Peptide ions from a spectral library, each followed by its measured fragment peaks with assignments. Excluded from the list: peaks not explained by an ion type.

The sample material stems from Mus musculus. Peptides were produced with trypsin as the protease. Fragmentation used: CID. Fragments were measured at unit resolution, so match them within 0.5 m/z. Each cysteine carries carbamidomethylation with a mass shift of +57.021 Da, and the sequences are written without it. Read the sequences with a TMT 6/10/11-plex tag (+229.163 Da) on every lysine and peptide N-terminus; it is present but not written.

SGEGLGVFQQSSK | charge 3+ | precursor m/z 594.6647
339.84 5 y4++
376.29 55 y1
377.24 5 y1 13C
403.92 22 y5++
415.31 15 b7++
463.29 63 y2
477.36 30 y6++
488.79 32 b8++
550.41 56 y3
552.86 15 b9++
555.36 5 y8++
560.25 7 b4
588.76 35 precursor-H2O+++
616.83 57 b10++
651.37 17 b11-H2O++
660.38 100 b11++
673.43 10 b5
678.47 26 y4
694.96 41 b12-H2O++
703.84 24 b12++
730.46 11 b6
806.47 10 y5
829.47 78 b7
830.40 9 b7 13C
953.56 7 y6
976.58 29 b8
1104.68 16 b9
How sure: 0.99

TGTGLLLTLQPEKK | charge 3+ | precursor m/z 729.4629
367.34 12 y2++
376.30 8 y1
386.76 8 b6++
480.44 50 y4++
493.81 11 b8++
541.44 8 b9-H2O++
544.39 13 y5++
546.43 6 b4
600.96 15 y6++
651.56 15 y7++
659.48 23 b5
707.96 55 y8++
723.67 24 precursor-H2O+++
733.51 5 y2
772.53 41 b6
773.51 6 b6 13C
849.46 11 y11++
862.66 6 y3
885.61 24 b7
906.13 12 b13++
928.67 12 y13++
959.69 100 y4
960.78 7 y4 13C
968.67 16 b8-H2O
986.65 17 b8
1070.73 11 y5-NH3
1081.72 10 b9-H2O
1087.71 13 y5
1099.72 7 b9
1200.88 6 y6
1227.81 24 b10
1301.87 8 y7
How sure: 0.99

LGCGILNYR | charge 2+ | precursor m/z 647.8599
315.27 9 a1
321.15 16 y2-NH3
343.23 19 b1
400.25 12 b2
435.25 9 y3-NH3
560.52 43 b3
565.39 16 y4
617.39 26 b4
639.05 95 precursor-H2O++
730.43 65 b5
735.40 27 y6
843.56 53 b6
895.42 17 y7
952.50 100 y8
953.48 11 y8 13C
957.53 68 b7
1092.63 8 a8
1120.63 35 b8
How sure: 0.99

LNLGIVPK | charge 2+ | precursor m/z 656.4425
376.31 21 y1
457.32 18 b2
473.35 100 y2
542.42 13 a3
570.44 20 b3
572.44 21 y3
610.30 11 b4-NH3
627.41 23 b4
647.64 59 precursor-H2O++
740.54 36 b5
742.54 24 y5
839.61 79 b6
855.63 11 y6
969.71 24 y7
How sure: 0.99

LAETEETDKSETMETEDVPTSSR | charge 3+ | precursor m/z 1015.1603
543.40 4 b3
547.37 8 y5
629.38 3 y6-NH3
646.45 47 y6
647.41 25 y6 13C
738.58 3 b9++
761.50 5 y7
773.47 4 b5
846.79 14 b11++
897.40 9 b12++
902.55 4 b6
963.83 51 y15++
991.48 9 y9
1118.58 23 b8
1199.93 61 b17++
1200.61 100 y19++
1352.77 4 y12
How sure: 0.99